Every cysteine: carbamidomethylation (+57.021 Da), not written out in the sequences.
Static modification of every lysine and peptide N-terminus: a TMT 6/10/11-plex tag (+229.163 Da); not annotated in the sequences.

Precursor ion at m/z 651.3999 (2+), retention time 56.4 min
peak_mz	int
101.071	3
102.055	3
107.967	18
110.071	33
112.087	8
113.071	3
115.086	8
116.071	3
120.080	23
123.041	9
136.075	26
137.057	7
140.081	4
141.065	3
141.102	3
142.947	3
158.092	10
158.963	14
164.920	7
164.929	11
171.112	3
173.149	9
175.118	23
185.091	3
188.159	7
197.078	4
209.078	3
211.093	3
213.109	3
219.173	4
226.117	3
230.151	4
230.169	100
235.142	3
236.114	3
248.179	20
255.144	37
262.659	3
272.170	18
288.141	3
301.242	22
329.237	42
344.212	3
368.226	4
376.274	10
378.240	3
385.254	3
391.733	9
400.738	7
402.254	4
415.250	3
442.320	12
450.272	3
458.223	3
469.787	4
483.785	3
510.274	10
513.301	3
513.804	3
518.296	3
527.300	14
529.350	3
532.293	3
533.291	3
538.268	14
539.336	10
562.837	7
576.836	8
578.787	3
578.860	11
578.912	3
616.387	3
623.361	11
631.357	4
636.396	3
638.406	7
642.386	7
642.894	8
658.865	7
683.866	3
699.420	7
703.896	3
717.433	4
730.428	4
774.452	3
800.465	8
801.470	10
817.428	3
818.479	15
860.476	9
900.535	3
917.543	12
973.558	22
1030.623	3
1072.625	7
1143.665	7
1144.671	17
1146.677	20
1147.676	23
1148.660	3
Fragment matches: y_1 +R at 175.118; y_2 +P at 272.170; y_3 +L at 385.254; y_8 at 860.476; y_9 +L at 973.558; b_1 +V at 329.237; b_2 +L at 442.320; b_3 +S at 529.350; b_4 +S at 616.387; b_5 +T at 717.433; b_6 +T at 818.479; b_7 +V at 917.543; b_8 +L at 1030.623; y_1-NH3 at 158.092; y_2-NH3 at 255.144; y_3-NH3 at 368.226; b_5-H2O at 699.420; b_6-H2O at 800.465; a_1 at 301.242; precursor-H2O++ at 642.386; precursor-NH3++ at 642.894; TTVL internal at 415.250; R-NH3 immonium at 112.087; whole tag at 230.169
Proposed peptide: VLSSTTVLPR
How sure: confident
Mods: only the fixed ones | Formula: C55[13C]4H105N14[15N]O17 | Monoisotopic mass: 1300.7917 Da | Mass error: -5.0 ppm | Matched intensity: 42% | Cleavages seen: 9 of 9 | Observed mass: 1300.785 Da | Residues whose order the peaks leave open: none

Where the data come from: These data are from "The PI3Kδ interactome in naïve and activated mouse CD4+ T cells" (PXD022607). Species: Mus musculus. The sample: material: CD4+ T cell blasts; extract: streptavidin affinity purification; mixed: p110δ-AviTag vs control pull-down, unstimulated vs TCR-stimulated. The proteins had been digested by trypsin. Peptides were fragmented with HCD and the spectra were recorded on Q Exactive Plus.